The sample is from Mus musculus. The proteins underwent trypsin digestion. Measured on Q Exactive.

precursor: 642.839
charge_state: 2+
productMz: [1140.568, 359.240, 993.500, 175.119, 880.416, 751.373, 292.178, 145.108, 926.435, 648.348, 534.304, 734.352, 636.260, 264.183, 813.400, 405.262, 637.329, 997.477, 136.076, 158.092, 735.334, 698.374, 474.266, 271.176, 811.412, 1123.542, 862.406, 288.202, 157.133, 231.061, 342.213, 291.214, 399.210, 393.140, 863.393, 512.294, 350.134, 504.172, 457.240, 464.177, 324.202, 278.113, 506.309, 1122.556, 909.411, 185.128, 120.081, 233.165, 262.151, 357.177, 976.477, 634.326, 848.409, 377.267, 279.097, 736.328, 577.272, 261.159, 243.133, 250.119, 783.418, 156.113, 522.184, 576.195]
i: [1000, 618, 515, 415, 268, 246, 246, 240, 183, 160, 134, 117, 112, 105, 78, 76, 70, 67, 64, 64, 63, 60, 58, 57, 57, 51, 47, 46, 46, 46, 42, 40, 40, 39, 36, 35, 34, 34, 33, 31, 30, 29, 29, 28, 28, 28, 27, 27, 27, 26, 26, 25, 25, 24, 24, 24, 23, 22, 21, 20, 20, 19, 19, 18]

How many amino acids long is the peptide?
Residue count: 9.

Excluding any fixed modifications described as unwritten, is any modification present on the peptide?
Yes (an iTRAQ 4-plex tag on the N-terminus).

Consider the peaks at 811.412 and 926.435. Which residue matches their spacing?
Here the gap is 115.023, a match for aspartate (D) with its residue mass of 115.027.

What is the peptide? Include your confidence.
[+144.1021]-FLENYDAIR - 99%

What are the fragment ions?
F immonium 120.081, Y immonium 136.076, tag ion 145.108, int. AI-CO 157.133, y1-NH3 158.092, y1 175.119, int. AI 185.128, int. LE 243.133, int. NY-CO 250.119, a1 264.183, y2-NH3 271.176, int. NY 278.113, int. YD 279.097, y2 288.202, b1 292.178, y3-NH3 342.213, int. YDA 350.134, int. LEN 357.177, y3 359.240, a2 377.267, int. NYD 393.140, b2 405.262, y4-NH3 457.240, int. NYDA 464.177, y4 474.266, a3 506.309, int. ENYD 522.184, b3 534.304, parent-NH3 2+ 634.326, y5 637.329, b4 648.348, y6-NH3 734.352, y6 751.373, a5 783.418, b5 811.412, y7-H2O 862.406, y7-NH3 863.393, y7 880.416, b6-NH3 909.411, b6 926.435, y8-NH3 976.477, y8 993.500, b7 997.477

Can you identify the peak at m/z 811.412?
m/z 811.412 represents b5, namely the first 5 residues (FLENY), charge 1+.

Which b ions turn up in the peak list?
b1, b2, b3, b4, b5, b6 and b7.